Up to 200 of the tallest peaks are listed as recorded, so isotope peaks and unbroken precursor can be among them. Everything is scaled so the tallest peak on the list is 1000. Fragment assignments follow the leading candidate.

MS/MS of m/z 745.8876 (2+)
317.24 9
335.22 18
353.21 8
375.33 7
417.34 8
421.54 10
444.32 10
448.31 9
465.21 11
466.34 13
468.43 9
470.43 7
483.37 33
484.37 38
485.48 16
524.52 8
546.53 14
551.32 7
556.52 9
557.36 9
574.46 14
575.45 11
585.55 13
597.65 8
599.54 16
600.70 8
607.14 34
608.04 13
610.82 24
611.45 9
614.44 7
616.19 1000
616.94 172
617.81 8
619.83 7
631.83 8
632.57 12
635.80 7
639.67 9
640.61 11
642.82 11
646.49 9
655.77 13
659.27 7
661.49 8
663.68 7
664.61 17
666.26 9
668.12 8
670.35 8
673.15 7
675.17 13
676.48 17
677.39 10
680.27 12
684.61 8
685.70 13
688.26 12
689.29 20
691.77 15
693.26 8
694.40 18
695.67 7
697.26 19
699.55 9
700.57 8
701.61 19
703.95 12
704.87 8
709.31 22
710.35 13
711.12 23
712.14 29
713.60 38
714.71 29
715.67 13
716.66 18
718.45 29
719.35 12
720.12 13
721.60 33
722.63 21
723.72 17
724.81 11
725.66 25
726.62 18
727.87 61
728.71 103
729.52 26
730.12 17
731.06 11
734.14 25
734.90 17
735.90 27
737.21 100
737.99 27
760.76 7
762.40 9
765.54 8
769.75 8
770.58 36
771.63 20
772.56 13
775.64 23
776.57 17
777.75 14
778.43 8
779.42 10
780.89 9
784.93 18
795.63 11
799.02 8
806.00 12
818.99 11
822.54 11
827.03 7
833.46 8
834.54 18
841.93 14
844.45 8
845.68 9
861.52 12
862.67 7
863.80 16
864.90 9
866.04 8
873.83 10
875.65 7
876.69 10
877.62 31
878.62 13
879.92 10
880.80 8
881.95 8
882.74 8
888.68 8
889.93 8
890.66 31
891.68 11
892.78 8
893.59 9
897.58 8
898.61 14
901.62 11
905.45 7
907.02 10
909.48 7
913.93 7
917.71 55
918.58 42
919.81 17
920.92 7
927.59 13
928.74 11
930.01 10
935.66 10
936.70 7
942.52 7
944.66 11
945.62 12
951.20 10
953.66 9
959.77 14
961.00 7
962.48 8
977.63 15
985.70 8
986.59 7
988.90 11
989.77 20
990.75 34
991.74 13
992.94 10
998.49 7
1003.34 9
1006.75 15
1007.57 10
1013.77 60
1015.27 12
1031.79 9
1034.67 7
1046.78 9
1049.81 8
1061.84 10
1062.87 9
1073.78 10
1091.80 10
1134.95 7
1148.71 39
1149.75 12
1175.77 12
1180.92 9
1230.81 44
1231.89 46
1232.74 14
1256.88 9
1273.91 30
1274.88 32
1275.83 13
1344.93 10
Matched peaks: 713.60: y7 | 770.58: y8 +G | 917.71: y9 +F | 1230.81: y12 +PSE | 616.19: y12^2+ | 721.60: b6 | 1273.91: b12 | 989.77: b9-NH3 | 737.21: parent-H2O^2+ | 771.63: y8 M+1
Possible peptides:
- FLPSEFGNNPAVAK: 0.95
Formula: C69H103N17O20; Precursor error: +2.8 ppm; Matched intensity: 33%; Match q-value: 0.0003; Observed mass: 1489.761 Da

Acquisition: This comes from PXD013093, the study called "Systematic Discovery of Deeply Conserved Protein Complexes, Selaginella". The sample analysed here came from Selaginella moellendorffii. The sample: run type: fraction series; material: green tissue; extract: native protein extract, size exclusion chromatography; fraction: SEC fraction 05. The sample was digested using trypsin. Run on Orbitrap Fusion Lumos. Low-resolution MS/MS; allow 0.5 m/z on fragment masses.